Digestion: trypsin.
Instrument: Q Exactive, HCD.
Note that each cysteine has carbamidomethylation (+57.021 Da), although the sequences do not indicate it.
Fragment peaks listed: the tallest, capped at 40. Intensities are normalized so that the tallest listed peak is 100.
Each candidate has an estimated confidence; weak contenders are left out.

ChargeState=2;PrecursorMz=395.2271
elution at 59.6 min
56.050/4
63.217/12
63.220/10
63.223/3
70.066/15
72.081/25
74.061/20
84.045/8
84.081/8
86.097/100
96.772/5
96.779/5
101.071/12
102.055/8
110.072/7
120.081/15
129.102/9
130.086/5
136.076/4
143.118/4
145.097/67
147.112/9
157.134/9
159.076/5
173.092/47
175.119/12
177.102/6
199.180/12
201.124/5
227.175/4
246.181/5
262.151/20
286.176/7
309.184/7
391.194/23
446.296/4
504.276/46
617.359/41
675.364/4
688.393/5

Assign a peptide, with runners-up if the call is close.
{"TAIIESR": "99%"}

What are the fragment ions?
74.061	a1
84.045	imm E-H2O
86.097	imm L/I
102.055	imm E
145.097	a2
173.092	b2
175.119	y1
199.180	int(II-CO)
227.175	int(II)
262.151	y2
286.176	b3
309.184	y5^2+
391.194	y3
504.276	y4
617.359	y5
688.393	y6

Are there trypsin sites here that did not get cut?
No, none.

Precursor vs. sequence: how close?
Against the calculated m/z of 395.2269, the error is +0.5 ppm.

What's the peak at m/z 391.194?
The peak at m/z 391.194 is assigned to y3, which represents the last 3 residues (ESR), charge 1+.